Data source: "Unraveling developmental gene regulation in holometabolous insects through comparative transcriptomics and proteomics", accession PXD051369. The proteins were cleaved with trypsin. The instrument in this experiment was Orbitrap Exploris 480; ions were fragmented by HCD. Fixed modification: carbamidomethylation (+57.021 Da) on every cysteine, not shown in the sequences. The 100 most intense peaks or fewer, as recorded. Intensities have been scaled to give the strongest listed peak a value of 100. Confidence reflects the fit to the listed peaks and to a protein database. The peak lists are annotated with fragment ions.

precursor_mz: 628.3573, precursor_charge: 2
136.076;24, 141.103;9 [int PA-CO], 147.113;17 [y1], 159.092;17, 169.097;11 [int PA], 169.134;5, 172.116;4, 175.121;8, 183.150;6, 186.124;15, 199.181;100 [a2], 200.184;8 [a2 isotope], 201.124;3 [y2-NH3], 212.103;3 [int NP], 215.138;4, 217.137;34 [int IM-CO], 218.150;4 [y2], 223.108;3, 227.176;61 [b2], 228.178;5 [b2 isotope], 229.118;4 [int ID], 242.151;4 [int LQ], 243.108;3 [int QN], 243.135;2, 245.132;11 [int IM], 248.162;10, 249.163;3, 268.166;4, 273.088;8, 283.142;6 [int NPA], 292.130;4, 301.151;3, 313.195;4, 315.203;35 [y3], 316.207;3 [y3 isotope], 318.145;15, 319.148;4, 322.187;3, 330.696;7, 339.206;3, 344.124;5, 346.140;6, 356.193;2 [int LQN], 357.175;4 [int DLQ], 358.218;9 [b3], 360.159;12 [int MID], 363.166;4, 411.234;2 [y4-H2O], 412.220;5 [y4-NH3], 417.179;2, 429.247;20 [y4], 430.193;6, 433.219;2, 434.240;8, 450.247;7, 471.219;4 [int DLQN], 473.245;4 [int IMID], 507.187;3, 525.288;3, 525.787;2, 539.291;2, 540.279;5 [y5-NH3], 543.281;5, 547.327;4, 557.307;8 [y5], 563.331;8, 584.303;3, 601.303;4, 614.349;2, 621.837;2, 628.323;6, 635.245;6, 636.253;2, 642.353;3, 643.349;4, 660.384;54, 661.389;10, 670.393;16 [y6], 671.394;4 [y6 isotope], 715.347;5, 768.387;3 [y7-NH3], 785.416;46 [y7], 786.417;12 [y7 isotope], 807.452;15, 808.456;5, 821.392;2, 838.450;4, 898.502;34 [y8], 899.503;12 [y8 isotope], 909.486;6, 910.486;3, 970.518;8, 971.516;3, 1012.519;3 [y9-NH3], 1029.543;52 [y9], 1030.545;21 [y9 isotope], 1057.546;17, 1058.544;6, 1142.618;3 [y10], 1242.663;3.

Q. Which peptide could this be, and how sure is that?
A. LIMIDLQNPAK (prob. 0.99)